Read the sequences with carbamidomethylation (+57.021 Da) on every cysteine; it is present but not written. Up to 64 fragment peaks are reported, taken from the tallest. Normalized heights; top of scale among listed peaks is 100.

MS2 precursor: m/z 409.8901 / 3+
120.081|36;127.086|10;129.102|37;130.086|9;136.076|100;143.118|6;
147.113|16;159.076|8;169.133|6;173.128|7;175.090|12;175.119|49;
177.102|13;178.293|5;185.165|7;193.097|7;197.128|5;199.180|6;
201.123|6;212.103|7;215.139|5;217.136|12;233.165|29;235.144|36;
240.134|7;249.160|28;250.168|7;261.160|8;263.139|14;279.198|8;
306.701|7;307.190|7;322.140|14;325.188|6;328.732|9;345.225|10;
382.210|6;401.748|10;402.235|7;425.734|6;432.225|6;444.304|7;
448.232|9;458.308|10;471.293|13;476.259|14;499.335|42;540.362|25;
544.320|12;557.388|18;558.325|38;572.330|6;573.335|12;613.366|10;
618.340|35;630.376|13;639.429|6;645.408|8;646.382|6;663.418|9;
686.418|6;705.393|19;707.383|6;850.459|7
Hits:
1. YLTGYMPVKR: confident, 99%
Calculated monoisotopic mass: 1226.6482 Da | Precursor mass error: +0.2 ppm | Bonds covered: 5 of 9 | Species: Mus musculus | Neutral mass: 1226.648 Da | Order not fixed by the main ion series: Y1-L2, G4-Y5, P7-K9
Ion assignments:
136.076,Imm-Y
175.119,y1
249.160,a2
250.168,y4(2+)
322.140,internal TGY
425.734,y7(2+)
476.259,y8(2+)
499.335,y4
630.376,y5
850.459,y7

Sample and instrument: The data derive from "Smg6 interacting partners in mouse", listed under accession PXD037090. Origin (species): Mus musculus. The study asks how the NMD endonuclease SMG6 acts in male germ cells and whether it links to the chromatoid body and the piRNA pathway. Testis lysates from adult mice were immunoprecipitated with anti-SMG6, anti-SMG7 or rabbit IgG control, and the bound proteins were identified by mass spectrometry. Experimental condition: material: chromatoid body from testis; genotype: Smg6 germ-cell conditional knockout (Ngn3-Cre); extract: DDX4 immunoprecipitation (chromatoid body isolation). Proteolytic enzyme: trypsin. Which instrument and fragmentation? LTQ Orbitrap Elite and HCD.